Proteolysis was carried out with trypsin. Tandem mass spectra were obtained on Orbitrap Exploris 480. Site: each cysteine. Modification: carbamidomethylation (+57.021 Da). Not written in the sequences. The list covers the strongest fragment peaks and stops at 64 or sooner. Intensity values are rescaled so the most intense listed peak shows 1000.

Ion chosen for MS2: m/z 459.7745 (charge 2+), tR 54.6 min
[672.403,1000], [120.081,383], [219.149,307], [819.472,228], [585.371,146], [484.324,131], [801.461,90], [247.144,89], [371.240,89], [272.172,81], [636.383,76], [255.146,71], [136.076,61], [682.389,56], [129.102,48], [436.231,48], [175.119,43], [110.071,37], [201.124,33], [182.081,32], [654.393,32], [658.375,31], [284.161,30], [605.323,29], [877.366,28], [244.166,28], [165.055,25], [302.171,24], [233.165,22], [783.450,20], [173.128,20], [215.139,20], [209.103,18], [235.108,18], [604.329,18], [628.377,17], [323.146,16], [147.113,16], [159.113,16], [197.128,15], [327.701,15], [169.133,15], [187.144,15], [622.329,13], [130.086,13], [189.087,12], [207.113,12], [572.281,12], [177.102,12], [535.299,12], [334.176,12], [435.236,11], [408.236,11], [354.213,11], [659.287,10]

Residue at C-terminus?
The residue is arginine (R).

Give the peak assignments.
- y1, 175.119
- y2, 272.172
- y3, 371.240
- y4, 484.324
- y5, 585.371
- y6, 672.403
- y7, 819.472
- b2, 247.144
- b3, 334.176
- y2-NH3, 255.146
- y3-NH3, 354.213
- y6-H2O, 654.393
- y6-H2O 2+, 327.701
- y7-H2O, 801.461
- a2, 219.149
- internal VP-CO, 169.133
- internal TI-CO, 187.144
- internal ST, 189.087
- internal VP, 197.128
- internal FS-CO, 207.113
- internal TI, 215.139
- internal FS, 235.108
- internal STI-H2O, 284.161
- internal STI, 302.171
- imm(F), 120.081

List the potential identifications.
VFSTIVPR
Assignment confidence: 0.99

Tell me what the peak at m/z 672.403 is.
mz=672.403; ion=y6; description=the last 6 residues (STIVPR), charge 1+

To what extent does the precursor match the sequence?
Computed m/z 459.7740, giving +1.1 ppm error.

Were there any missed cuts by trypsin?
There are none.